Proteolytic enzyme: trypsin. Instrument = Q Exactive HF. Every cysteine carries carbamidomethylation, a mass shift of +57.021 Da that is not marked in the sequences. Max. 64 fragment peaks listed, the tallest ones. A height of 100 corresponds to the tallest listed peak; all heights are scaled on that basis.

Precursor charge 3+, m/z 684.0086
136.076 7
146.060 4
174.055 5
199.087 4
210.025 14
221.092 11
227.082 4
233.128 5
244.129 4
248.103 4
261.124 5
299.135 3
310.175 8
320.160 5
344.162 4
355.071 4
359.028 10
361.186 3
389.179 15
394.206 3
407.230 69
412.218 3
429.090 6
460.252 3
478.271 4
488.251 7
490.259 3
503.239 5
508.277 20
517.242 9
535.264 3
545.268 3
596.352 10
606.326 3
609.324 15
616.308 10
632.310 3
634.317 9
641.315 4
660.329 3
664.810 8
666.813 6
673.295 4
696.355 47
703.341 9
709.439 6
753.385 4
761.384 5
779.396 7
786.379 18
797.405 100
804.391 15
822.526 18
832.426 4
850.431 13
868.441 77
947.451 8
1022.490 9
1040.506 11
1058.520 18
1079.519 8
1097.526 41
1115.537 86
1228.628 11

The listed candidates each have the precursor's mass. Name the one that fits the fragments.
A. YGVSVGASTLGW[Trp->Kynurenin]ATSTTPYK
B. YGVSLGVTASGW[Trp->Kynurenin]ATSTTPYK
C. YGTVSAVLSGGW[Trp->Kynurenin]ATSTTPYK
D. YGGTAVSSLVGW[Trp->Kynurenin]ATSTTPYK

Answer: A

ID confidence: strong, 90%
Marked peaks: {"immonium Y": 136.076, "b2": 221.092, "int. PY-CO": 233.128, "int. GVS": 244.129, "int. GW[Trp->Kynurenin]": 248.103, "int. PY": 261.124, "y2": 310.175, "b3": 320.160, "int. LGW[Trp->Kynurenin]": 361.186, "b4-H2O": 389.179, "y3": 407.230, "b5-H2O": 488.251, "y4": 508.277, "b6-H2O": 545.268, "a7": 606.326, "y5": 609.324, "b7-H2O": 616.308, "b7": 634.317, "y6": 696.355, "b8-H2O": 703.341, "y7-H2O": 779.396, "y7": 797.405, "b9-H2O": 804.391, "y8-H2O": 850.431, "y8": 868.441, "y9-H2O": 1040.506, "y9": 1058.520, "y10-H2O": 1097.526, "y10": 1115.537, "y11": 1228.628}